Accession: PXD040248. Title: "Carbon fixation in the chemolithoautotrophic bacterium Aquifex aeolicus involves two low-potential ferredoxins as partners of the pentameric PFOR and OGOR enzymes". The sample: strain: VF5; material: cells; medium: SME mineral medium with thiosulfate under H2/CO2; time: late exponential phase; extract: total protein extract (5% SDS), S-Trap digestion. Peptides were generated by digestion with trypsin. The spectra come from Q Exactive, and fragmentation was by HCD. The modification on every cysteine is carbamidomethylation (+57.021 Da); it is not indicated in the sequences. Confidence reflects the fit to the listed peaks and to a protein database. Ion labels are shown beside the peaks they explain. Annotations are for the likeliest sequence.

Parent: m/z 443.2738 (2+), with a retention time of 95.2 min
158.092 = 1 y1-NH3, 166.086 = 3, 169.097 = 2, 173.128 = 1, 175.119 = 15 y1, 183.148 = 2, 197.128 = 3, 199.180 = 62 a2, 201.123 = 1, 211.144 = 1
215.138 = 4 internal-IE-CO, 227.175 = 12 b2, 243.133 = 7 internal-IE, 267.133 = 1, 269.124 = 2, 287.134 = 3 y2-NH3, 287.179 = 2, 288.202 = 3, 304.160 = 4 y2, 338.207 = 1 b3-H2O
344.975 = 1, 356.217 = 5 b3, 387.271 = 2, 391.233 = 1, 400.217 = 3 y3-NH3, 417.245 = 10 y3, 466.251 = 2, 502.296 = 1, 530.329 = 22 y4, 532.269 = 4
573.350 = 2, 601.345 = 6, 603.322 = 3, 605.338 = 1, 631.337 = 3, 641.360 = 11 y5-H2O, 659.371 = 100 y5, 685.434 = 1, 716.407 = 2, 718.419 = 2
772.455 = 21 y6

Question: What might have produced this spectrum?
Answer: LIELLER (confidence 99%)

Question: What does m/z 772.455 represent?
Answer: Ion y6 is the peak at m/z 772.455: the last 6 residues (IELLER), charge 1+.

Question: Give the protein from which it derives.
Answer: ATP synthase subunit alpha (atpA, O66907), residues 209 to 215.

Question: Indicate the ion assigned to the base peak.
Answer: At m/z 659.371 the ion is y5, which denotes the last 5 residues (ELLER), charge 1+.